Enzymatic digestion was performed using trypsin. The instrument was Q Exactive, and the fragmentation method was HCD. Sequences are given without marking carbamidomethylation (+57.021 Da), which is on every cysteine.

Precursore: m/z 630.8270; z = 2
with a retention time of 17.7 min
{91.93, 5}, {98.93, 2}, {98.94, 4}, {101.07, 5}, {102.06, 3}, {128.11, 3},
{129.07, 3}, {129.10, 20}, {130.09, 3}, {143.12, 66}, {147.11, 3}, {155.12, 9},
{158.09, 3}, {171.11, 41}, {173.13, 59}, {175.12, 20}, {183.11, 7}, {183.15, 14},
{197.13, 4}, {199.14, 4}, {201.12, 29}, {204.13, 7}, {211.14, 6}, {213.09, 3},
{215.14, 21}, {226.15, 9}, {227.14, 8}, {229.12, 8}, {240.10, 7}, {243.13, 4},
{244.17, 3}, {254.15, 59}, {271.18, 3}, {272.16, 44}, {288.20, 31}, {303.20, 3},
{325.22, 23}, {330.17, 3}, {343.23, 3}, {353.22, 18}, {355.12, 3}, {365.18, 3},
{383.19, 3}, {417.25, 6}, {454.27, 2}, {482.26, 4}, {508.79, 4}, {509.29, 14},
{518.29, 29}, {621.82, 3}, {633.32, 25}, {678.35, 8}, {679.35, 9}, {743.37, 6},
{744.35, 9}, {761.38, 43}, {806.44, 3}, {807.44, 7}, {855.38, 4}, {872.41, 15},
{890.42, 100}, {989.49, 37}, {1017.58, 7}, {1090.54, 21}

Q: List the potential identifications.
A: GLTVEQDTELR 99%

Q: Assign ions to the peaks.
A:
y1: 175.12
y2: 288.20
y3: 417.25
y4: 518.29
y5: 633.32
y6: 761.38
y7: 890.42
y8: 989.49
y9: 1090.54
b2: 171.11
b3: 272.16
y1-NH3: 158.09
y2-NH3: 271.18
y6-NH3: 744.35
y7-H2O: 872.41
b3-H2O: 254.15
b4-H2O: 353.22
b5-H2O: 482.26
a2: 143.12
a3: 244.17
p-H2O²⁺: 621.82
int. TV-CO: 173.13
int. TV-H2O: 183.11
int. LT-H2O: 197.13
int. TV: 201.12
int. LT: 215.14
int. VE: 229.12
int. EL: 243.13
int. TVE: 330.17
imm Q: 101.07
imm E: 102.06

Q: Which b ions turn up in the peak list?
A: b2 and b3.

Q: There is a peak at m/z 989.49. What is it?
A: The peak at m/z 989.49 belongs to y8, i.e. the last 8 residues (VEQDTELR), charge 1+.